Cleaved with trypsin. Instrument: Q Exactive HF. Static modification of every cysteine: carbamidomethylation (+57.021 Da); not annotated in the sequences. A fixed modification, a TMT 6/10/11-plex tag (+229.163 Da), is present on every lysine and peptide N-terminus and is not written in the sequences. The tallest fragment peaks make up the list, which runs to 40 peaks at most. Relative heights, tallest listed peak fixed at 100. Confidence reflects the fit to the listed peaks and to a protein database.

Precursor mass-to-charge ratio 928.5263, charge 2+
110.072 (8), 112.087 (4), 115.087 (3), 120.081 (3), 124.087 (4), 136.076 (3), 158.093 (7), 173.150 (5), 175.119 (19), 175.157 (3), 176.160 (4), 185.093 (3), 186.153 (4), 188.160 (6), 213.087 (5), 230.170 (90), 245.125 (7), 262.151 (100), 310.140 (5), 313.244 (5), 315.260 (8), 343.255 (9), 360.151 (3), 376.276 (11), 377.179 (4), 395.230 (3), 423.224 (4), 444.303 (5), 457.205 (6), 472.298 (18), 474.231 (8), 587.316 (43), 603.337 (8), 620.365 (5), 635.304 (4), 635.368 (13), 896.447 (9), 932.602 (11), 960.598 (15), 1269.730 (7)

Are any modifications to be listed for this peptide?
Modifications to report: none.

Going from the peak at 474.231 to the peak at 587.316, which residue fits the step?
Between the peaks lies a gap of 113.085, matching leucine or isoleucine (L/I), for which the residue mass is 113.084.

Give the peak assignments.
y1 at 175.119 | y2 at 262.151 | y3 at 377.179 | y4 at 474.231 | y5 at 587.316 | y8 at 896.447 | b1 at 343.255 | b2 at 472.298 | b3 at 603.337 | b4 at 960.598 | b7 at 1269.730 | b7 2+ at 635.368 | y1-NH3 at 158.093 | y2-NH3 at 245.125 | y3-NH3 at 360.151 | y4-NH3 at 457.205 | a1 at 315.260 | a2 at 444.303 | a4 at 932.602 | internal-PD-CO at 185.093 | internal-PD at 213.087 | internal-PPD at 310.140 | internal-PPDI at 423.224 | internal-PPDIPD at 635.304 | immonium R-NH3 at 112.087 | intact tag at 230.170

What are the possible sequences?
LEMKPPDIPDSR (0.99)

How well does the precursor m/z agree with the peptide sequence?
Error in ppm: +5.5 (calculated m/z 928.5212).